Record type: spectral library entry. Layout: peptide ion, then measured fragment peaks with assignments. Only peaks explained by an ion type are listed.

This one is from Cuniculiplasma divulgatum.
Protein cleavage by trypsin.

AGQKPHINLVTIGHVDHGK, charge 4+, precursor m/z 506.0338
204.1309	4	y2
341.1929	8	y3
346.6756	4	y6(2+)
352.1610	3	HVD internal
409.1833	5	GHVD internal
456.2219	7	y4
462.2440	2	PHIN internal
482.2538	10	y9(2+)
501.5279	6	parent-H2O(4+)
546.2994	5	y15(3+)
555.2893	8	y5
619.3325	16	b6
631.6808	3	y17(3+)
674.3733	47	parent(3+)
692.3505	3	y6
749.3729	22	y7
846.4533	20	b8
959.5430	6	b9
963.4989	43	y9
975.5323	9	y18(2+)
1011.0577	100	parent(2+)
1289.6995	4	y12
Confidence: 0.99

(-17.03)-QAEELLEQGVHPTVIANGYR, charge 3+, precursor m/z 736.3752
183.0735	2	b2
312.1169	8	b3
413.1667	2	a4
423.1470	2	b4-H2O
441.1594	28	b4
526.2487	2	a5
536.2325	2	b5-H2O
554.2463	26	b5
667.3311	14	b6
693.3651	2	y6
706.3752	18	y13(2+)
762.3832	4	y14-NH3(2+)
796.3746	2	b7
818.9260	2	y15-NH3(2+)
875.4761	2	y8-H2O
990.5400	43	y9
1080.5237	9	b10
1109.5765	3	y10-H2O
1127.5931	34	y10
1226.6591	2	y11
1283.6862	20	y12
1394.7283	7	y13-NH3
1540.7900	66	y14
1653.8752	69	y15
1766.9635	23	y16
2207.1033	100	parent
Confidence: 0.99

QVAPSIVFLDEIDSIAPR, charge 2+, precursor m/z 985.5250
255.1405	7	y2-NH3
272.1685	18	y2
282.1417	7	b3-NH3
299.1688	37	b3
343.2059	26	y3
456.2890	7	y4
543.3261	21	y5
596.3410	11	b6
658.3546	27	y6
695.4101	23	b7
771.4379	19	y7
842.4841	15	b8
871.9717	12	y16(2+)
900.4817	14	y8
1015.5150	44	y9
1199.6266	11	b11
1374.7354	21	y12
1610.8538	9	b15-NH3
1671.9119	13	y15
1970.0645	100	parent
Confidence: 0.90